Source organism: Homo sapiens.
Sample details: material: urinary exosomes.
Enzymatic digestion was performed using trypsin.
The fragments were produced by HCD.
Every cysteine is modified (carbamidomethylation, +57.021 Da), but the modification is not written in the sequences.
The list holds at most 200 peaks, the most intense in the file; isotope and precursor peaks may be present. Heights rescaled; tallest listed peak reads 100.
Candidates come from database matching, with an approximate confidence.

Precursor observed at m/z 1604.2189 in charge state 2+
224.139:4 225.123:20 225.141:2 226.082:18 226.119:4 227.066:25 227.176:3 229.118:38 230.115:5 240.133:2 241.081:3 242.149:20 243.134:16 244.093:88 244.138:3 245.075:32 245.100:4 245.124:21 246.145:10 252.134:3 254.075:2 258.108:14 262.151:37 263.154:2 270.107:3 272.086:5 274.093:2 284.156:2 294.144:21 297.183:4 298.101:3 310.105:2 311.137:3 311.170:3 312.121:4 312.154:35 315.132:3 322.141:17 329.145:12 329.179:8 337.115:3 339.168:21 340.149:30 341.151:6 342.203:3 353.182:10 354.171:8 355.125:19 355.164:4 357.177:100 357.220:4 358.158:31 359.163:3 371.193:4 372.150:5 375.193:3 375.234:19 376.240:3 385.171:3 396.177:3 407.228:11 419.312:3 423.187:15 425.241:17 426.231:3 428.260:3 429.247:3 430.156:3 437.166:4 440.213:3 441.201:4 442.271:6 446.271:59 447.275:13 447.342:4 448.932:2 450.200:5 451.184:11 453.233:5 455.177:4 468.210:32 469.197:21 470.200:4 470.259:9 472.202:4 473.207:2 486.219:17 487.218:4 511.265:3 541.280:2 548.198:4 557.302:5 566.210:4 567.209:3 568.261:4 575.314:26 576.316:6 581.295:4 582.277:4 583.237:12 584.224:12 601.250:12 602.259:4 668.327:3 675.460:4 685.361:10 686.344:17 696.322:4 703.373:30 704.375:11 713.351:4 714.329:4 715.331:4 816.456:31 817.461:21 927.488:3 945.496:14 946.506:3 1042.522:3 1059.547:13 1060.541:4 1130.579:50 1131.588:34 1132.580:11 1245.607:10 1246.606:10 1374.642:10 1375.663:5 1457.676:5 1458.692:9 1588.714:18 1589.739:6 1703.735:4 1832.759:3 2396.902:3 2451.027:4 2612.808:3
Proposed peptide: IDQIEDLQDQLEDM(ox)MEDANEIQEALSR
Confidence in the match: 50%
Runners-up: IDQIEDLQDQLEDMM(ox)EDANEIQEALSR, probability 50%
These differ only in where the modification sits.
Protein match: Charged multivesicular body protein 5 (CHMP5, Q9NZZ3); Position in protein: 125-151; Organism: Homo sapiens; Neutral mass: 3206.423 Da
Fragment assignments under the best match:
225.123,int IE-H2O
227.066,int ED-H2O
229.118,b2
230.115,int QE-CO
242.149,int QI
243.134,int IE
244.093,int DQ
244.138,y2-H2O
245.075,int ED
245.124,y2-NH3
258.108,int QE
262.151,y2
263.154,y2 iso1
311.137,int QEA-H2O
315.132,int ANE
329.145,int QEA
329.179,a3
339.168,b3-H2O
340.149,b3-NH3
341.151,b3-NH3 iso1
353.182,int QIE-H2O
357.177,b3
357.220,y3-H2O
358.158,int IED
359.163,int IED iso1
371.193,int QIE
372.150,int QDQ
375.234,y3
376.240,y3 iso1
428.260,y4-H2O
429.247,y4-NH3
430.156,int EDAN
446.271,y4
447.275,y4 iso1
453.233,b4-NH3
470.259,b4
472.202,int DLQD
473.207,int DLQD iso1
486.219,int DQIE
487.218,int DQIE iso1
557.302,y5-H2O
575.314,y5
576.316,y5 iso1
581.295,b5-H2O
582.277,b5-NH3
685.361,y6-H2O
686.344,y6-NH3
696.322,b6-H2O
703.373,y6
704.375,y6 iso1
714.329,b6
816.456,y7
817.461,y7 iso1
927.488,y8-H2O
945.496,y8
946.506,y8 iso1
1042.522,y9-NH3
1059.547,y9
1060.541,y9 iso1
1130.579,y10
1131.588,y10 iso1
1245.607,y11
1246.606,y11 iso1
1374.642,y12